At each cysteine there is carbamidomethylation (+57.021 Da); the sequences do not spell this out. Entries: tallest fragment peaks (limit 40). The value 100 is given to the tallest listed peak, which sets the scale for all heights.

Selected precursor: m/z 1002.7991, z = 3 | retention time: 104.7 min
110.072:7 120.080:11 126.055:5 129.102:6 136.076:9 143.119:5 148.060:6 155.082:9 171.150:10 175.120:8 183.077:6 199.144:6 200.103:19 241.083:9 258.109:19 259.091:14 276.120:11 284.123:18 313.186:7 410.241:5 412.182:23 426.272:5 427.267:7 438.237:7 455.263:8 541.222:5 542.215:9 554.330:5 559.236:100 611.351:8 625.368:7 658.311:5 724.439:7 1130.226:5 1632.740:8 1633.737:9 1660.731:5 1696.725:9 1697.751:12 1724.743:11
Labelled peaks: 120.080: Imm-F, 148.060: y1, 155.082: PG internal, 171.150: a2, 199.144: b2, 200.103: AQ internal, 258.109: y2-H2O, 259.091: y2-NH3, 276.120: y2, 284.123: PGE internal, 412.182: PGEQ internal, 427.267: a5, 438.237: b5-NH3, 455.263: b5, 541.222: y5-H2O, 542.215: y5-NH3, 554.330: b6, 559.236: y5, 611.351: b7, 658.311: y6, 724.439: b8
Top candidate: VVAQGVGIPEDSIFTM(+15.99)ADRGECVPGEQE (confidence 0.85)
PTMs: oxidation on M16 | Formula: C126H200N34O47S2 | Error: +0.3 ppm | Explained intensity: 69% | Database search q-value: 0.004 | Protein match: Protein AMBP (AMBP, P02760) | Residues: 167-194

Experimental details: Biological source: Homo sapiens. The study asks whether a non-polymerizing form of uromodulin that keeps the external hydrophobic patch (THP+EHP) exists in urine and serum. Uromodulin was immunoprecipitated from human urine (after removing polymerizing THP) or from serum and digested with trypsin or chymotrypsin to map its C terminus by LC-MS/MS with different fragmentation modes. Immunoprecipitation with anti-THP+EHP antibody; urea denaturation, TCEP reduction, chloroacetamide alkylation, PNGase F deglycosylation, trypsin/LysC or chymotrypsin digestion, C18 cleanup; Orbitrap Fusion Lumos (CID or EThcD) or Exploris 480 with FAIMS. Sample conditions: material: urine; method: Orbitrap Exploris 480, FAIMS 3 compensation voltages, 180 min gradient. For digestion, trypsin was used. The experiment used HCD for fragmentation.